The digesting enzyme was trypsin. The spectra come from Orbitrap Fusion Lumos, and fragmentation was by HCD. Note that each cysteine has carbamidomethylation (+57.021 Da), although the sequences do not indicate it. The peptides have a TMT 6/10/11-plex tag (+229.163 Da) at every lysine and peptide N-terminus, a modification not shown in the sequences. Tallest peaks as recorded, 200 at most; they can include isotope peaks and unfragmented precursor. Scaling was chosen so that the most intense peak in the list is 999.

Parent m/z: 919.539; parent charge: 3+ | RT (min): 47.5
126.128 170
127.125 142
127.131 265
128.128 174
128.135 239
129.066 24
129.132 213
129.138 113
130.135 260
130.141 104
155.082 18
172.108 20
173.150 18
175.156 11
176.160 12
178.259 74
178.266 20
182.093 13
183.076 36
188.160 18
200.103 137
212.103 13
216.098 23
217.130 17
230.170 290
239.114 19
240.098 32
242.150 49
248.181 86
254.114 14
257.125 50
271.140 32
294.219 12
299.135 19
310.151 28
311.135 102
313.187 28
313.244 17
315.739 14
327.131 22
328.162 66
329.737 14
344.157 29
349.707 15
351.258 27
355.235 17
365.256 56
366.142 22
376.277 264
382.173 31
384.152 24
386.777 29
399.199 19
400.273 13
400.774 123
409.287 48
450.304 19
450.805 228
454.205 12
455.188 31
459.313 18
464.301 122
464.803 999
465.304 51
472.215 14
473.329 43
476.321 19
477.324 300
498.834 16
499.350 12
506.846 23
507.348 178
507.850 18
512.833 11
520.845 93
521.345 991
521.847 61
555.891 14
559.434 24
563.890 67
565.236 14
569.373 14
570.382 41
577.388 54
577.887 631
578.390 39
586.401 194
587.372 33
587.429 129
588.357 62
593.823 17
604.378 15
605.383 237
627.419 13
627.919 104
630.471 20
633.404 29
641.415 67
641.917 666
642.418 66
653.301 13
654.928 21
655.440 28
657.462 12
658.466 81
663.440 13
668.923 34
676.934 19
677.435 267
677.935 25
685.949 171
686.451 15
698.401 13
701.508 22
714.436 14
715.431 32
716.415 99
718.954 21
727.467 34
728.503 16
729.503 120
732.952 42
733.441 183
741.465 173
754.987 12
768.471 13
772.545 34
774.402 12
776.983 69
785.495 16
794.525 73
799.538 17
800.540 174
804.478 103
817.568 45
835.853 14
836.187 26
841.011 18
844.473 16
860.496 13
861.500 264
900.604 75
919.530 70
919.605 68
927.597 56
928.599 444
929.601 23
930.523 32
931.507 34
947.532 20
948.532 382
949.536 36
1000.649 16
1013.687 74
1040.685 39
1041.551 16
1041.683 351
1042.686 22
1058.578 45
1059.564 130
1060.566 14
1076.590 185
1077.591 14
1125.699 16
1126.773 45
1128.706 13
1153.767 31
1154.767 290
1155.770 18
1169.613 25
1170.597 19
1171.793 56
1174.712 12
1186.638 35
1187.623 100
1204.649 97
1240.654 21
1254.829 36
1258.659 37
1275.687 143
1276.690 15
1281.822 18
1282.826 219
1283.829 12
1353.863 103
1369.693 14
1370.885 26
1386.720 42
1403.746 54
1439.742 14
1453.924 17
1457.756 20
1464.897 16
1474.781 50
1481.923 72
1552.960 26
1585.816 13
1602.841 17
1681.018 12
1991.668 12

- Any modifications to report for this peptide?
  The answer is no.

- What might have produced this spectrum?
  KAAAQLLQAQAQQSGAQQTK
Chance of being right: 99%

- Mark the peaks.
  - 376.277: y1
- 477.324: y2
- 605.383: y3
- 733.441: y4
- 804.478: y5
- 861.500: y6
- 948.532: y7
- 1076.590: y8
- 1204.649: y9
- 1275.687: y10
- 1403.746: y11
- 1474.781: y12
- 1602.841: y13
- 587.429: b1
- 294.219: b1(2+)
- 658.466: b2
- 329.737: b2(2+)
- 729.503: b3
- 365.256: b3(2+)
- 800.540: b4
- 400.774: b4(2+)
- 928.599: b5
- 464.803: b5(2+)
- 1041.683: b6
- 521.345: b6(2+)
- 1154.767: b7
- 577.887: b7(2+)
- 1282.826: b8
- 641.917: b8(2+)
- 1353.863: b9
- 677.435: b9(2+)
- 1481.923: b10
- 741.465: b10(2+)
- 1552.960: b11
- 776.983: b11(2+)
- 1681.018: b12
- 841.011: b12(2+)
- 459.313: y2-18
- 587.372: y3-18
- 588.357: y3-17
- 715.431: y4-18
- 716.415: y4-17
- 844.473: y6-17
- 930.523: y7-18
- 931.507: y7-17
- 1058.578: y8-18
- 1059.564: y8-17
- 1186.638: y9-18
- 1187.623: y9-17
- 593.823: y9-18(2+)
- 1258.659: y10-17
- 1386.720: y11-17
- 1457.756: y12-17
- 1585.816: y13-17
- 512.833: b6-17(2+)
- 569.373: b7-17(2+)
- 633.404: b8-17(2+)
- 668.923: b9-17(2+)
- 1464.897: b10-17
- 732.952: b10-17(2+)
- 768.471: b11-17(2+)
- 559.434: a1
- 630.471: a2
- 701.508: a3
- 772.545: a4
- 900.604: a5
- 1013.687: a6
- 1126.773: a7
- 1254.829: a8
- 1453.924: a10
- 129.066: int. GA
- 172.108: int. AQ-28
- 200.103: int. AQ
- 216.098: int. QS
- 242.150: int. QL
- 257.125: int. QQ
- 271.140: int. AAQ
- 313.187: int. AQL
- 328.162: int. QAQ
- 344.157: int. QQS
- 355.235: int. QLL
- 399.199: int. QAQA
- 230.170: tag ion
- 126.128: tag reporter
- 127.125: tag reporter
- 127.131: tag reporter
- 128.128: tag reporter
- 128.135: tag reporter
- 129.132: tag reporter
- 129.138: tag reporter
- 130.135: tag reporter
- 130.141: tag reporter
- 465.304: b5(2+) 13C
- 521.847: b6(2+) 13C
- 578.390: b7(2+) 13C
- 642.418: b8(2+) 13C
- 677.935: b9(2+) 13C
- 929.601: b5 13C
- 949.536: y7 13C
- 1042.686: b6 13C
- 1060.566: y8-17 13C
- 1077.591: y8 13C
- 1155.770: b7 13C
- 1276.690: y10 13C
- 1283.829: b8 13C

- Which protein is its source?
  Septin (Septin11, A0A9J7J874), residues 401 to 420; the same sequence is also encoded elsewhere (other genes: 5).

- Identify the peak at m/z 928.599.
  m/z 928.599: b5, the first 5 residues (KAAAQ), charge 1+.